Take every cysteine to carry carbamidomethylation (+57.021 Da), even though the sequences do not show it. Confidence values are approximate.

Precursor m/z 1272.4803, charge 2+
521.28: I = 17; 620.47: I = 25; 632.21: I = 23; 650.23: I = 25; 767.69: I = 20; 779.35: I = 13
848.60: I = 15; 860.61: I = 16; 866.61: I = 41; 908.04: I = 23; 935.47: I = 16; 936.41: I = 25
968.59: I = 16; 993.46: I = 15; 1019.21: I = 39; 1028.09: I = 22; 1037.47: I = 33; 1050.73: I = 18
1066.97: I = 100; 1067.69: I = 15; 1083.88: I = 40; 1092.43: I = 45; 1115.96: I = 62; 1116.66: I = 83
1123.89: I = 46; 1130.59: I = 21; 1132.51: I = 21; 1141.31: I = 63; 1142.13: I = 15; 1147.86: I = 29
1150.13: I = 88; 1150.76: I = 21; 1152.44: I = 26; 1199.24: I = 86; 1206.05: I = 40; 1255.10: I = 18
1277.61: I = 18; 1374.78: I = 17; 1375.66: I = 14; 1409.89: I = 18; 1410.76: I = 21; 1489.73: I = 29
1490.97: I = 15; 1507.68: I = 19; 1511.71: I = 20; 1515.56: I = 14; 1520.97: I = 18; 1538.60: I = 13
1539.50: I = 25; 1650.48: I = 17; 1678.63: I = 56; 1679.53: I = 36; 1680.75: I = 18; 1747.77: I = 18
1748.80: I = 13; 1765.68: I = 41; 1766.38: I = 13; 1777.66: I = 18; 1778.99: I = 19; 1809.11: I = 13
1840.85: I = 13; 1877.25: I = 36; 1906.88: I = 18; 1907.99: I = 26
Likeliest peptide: EAIKPVEVS[Phospho]DDEDEEEEEEDE
Assignment confidence: 0.99
Modifications: phosphorylation on S9; Formula: C99H151N22O54P; Monoisotopic mass: 2542.9484 Da; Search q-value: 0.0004; Observed mass: 2542.946 Da; Residues whose order the peaks leave open: E1-I3, K4-V6, D10-E12, E18-E21
Annotation:
521.28: I = 17 y4; 620.47: I = 25 b6-H2O; 632.21: I = 23 y5-H2O or b11++; 650.23: I = 25 y5; 767.69: I = 20 b7; 779.35: I = 13 y6
848.60: I = 15 b8-H2O; 860.61: I = 16 unknown; 866.61: I = 41 b8; 908.04: I = 23 unknown; 935.47: I = 16 b9-H3PO4; 936.41: I = 25 unknown
968.59: I = 16 unknown; 993.46: I = 15 unknown; 1019.21: I = 39 unknown; 1028.09: I = 22 b18-H3PO4++; 1037.47: I = 33 y8; 1050.73: I = 18 b10-H3PO4
1066.97: I = 100 y18-H3PO4++; 1067.69: I = 15 unknown; 1083.88: I = 40 unknown; 1092.43: I = 45 b19-H3PO4++; 1115.96: I = 62 y18++; 1116.66: I = 83 unknown
1123.89: I = 46 y19-H3PO4++; 1130.59: I = 21 b10-H2O; 1132.51: I = 21 unknown; 1141.31: I = 63 unknown; 1142.13: I = 15 unknown; 1147.86: I = 29 unknown
1150.13: I = 88 b20-H3PO4++; 1150.76: I = 21 unknown; 1152.44: I = 26 y9; 1199.24: I = 86 b20++ or y20-H2O++; 1206.05: I = 40 unknown; 1255.10: I = 18 unknown
1277.61: I = 18 unknown; 1374.78: I = 17 b12-H2O; 1375.66: I = 14 unknown; 1409.89: I = 18 b13-H3PO4; 1410.76: I = 21 unknown; 1489.73: I = 29 b13-H2O
1490.97: I = 15 unknown; 1507.68: I = 19 b13; 1511.71: I = 20 y12; 1515.56: I = 14 unknown; 1520.97: I = 18 unknown; 1538.60: I = 13 b14-H3PO4
1539.50: I = 25 unknown; 1650.48: I = 17 unknown; 1678.63: I = 56 y13; 1679.53: I = 36 y13 isotope; 1680.75: I = 18 unknown; 1747.77: I = 18 b15-H2O
1748.80: I = 13 unknown; 1765.68: I = 41 b15; 1766.38: I = 13 unknown; 1777.66: I = 18 y14; 1778.99: I = 19 unknown; 1809.11: I = 13 unknown
1840.85: I = 13 unknown; 1877.25: I = 36 unknown; 1906.88: I = 18 y15; 1907.99: I = 26 unknown

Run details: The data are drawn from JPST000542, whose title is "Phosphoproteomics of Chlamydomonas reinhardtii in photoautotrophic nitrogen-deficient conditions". Phosphopeptide-enriched digests of Chlamydomonas cells analysed by LC-MS/MS on an LTQ Orbitrap. The digesting enzyme was trypsin. Source instrument: LTQ Orbitrap. The fragment scans are low resolution (about ±0.5 m/z).